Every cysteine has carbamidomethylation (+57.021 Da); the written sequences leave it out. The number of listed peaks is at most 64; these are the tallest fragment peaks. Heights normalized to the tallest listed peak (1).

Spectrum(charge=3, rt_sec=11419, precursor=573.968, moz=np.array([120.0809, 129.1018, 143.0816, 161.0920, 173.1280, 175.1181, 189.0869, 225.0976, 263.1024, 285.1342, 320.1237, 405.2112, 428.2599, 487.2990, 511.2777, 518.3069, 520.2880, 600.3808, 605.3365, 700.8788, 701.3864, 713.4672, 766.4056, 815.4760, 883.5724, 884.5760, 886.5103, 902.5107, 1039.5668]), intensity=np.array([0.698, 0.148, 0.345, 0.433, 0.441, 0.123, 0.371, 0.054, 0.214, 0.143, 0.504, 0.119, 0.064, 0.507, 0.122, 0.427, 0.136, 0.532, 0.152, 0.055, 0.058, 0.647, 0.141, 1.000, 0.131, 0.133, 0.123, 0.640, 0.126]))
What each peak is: 120.0809 = imm(F), 161.0920 = a2, 175.1181 = y1, 189.0869 = b2, 225.0976 = int HS, 285.1342 = int FH, 320.1237 = b3, 511.2777 = y9-H2O^2, 518.3069 = y4, 520.2880 = y9^2, 605.3365 = y5, 700.8788 = y12^2, 701.3864 = y6-NH3, 766.4056 = y13^2, 815.4760 = y7, 902.5107 = y8, 1039.5668 = y9
Peptide matches: {"STMTLFHSPLSPFVR": 0.99}
Formula: C79H122N20O21S
Monoisotopic mass: 1718.8814 Da
Matched intensity: 60%
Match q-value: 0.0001

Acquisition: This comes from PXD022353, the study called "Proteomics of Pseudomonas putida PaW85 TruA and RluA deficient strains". Taxon: Pseudomonas putida KT2440. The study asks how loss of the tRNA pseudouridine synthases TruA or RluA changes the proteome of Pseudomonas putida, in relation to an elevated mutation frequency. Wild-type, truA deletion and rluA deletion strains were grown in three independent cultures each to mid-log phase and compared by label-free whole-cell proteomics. Conditions of this sample: strain: PaW85 (KT2440 isogenic); material: whole cells; genotype: truA deletion; medium: M9 glucose + casamino acids; time: mid-log phase. The digesting enzyme was trypsin. The spectra were recorded on LTQ Orbitrap XL.